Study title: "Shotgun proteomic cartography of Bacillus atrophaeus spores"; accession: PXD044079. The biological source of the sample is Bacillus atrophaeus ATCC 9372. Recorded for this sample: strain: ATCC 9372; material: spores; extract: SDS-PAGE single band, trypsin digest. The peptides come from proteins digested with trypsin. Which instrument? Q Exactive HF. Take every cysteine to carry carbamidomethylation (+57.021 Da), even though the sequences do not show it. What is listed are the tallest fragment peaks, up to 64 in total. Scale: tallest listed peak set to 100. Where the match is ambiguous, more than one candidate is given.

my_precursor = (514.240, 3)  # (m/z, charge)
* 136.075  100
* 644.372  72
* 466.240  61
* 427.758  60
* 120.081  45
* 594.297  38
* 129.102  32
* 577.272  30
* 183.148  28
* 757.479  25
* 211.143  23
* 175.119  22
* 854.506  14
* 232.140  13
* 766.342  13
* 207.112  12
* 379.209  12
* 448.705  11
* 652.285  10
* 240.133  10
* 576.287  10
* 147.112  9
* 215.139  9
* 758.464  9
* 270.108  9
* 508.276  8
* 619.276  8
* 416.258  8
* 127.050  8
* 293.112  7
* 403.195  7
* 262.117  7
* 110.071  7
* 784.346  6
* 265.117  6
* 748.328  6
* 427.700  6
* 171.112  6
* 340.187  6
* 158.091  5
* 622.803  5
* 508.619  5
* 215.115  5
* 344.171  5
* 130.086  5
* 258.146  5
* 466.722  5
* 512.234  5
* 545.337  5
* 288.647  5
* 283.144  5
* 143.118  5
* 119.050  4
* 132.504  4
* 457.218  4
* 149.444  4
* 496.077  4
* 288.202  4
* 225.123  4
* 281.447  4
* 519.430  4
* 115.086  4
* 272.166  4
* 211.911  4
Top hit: EKYESFYQSFGR (0.99)
Molecular formula: C71H97N17O22
Calculated mass: 1539.6994 Da
Protein's organism: Bacillus atrophaeus
Order not fixed by the main ion series: E1-K2, Y3-F6
Fragment matches: imm(Y) (136.075), y4+ (466.240), imm(F) (120.081), y5+ (594.297), y5-NH3+ (577.272), y1+ (175.119), y2+ (232.140), b6-H2O+ (766.342), y3+ (379.209), b2-H2O+ (240.133), y5-H2O+ (576.287), b5-H2O+ (619.276), internal YE (293.112), b3-H2O+ (403.195), b6+ (784.346), internal YE-CO (265.117), y1-NH3+ (158.091), y2-NH3+ (215.115), b2+ (258.146), y5-H2O++ (288.647)
Likely co-fragmented peptide: GDPLEVQIR (2+, m/z 513.78): b3+ (270.108), y2+ (288.202), y3+ (416.258), b5+ (512.234), y5+ (644.372), y7+ (854.506)